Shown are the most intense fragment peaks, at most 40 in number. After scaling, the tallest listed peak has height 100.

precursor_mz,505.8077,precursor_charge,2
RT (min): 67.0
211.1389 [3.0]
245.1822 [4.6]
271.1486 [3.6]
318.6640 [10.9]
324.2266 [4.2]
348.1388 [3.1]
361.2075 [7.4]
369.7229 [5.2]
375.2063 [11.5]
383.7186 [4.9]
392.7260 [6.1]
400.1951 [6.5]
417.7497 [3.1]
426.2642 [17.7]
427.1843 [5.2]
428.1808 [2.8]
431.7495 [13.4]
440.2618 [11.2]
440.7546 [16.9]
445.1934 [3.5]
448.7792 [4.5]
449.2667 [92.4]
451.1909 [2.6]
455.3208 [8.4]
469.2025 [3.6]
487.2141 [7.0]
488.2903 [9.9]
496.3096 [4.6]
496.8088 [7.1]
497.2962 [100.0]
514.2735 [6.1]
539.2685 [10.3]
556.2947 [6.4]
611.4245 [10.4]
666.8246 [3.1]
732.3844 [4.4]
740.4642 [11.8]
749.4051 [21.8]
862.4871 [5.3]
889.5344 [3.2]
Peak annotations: 245.1822 is y2+ +LL | 455.3208 is y4+ +PL | 611.4245 is y5+ +R | 740.4642 is y6+ +E | 448.7792 is y7++ +R | 271.1486 is b2+ +NR | 400.1951 is b3+ +E | 556.2947 is b4+ +R | 383.7186 is b6++ +PL | 440.2618 is b7++ +L | 539.2685 is b4-NH3+ | 318.6640 is b5-NH3++ | 749.4051 is b6-NH3+ | 375.2063 is b6-NH3++ | 862.4871 is b7-NH3+ | 431.7495 is b7-NH3++ | 496.8088 is prec-H2O++ | 497.2962 is prec-NH3++ | 324.2266 is int PLL
Leading candidate: NRERPLLL
Match confidence: near certain, 99%
Modified residues: none; Error: -2.4 ppm; Matched intensity: 55%; Backbone bonds with an ion: 6 of 7; Species: Homo sapiens; Precursor neutral mass: 1009.601 Da; Residues the ladder does not order: P5-L6

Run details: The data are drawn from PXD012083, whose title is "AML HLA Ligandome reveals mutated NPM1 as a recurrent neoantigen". Species sampled: Homo sapiens. Cell lysis, HLA class I capture with W6/32 or HLA-DR capture with L243 on Protein A Sepharose, acetic acid elution, MWCO filtration, C18 StageTip desalting; nanoLC-MS/MS on in-house C18 columns, Orbitrap Elite (patients) or Fusion Lumos (cell lines). Experimental condition: material: peripheral blood mononuclear cells; clinical group: acute myeloid leukemia; extract: HLA-bound peptides (immunoprecipitation). Note that the peptides were measured with no protease digestion. The technique used to fragment the peptides was CID.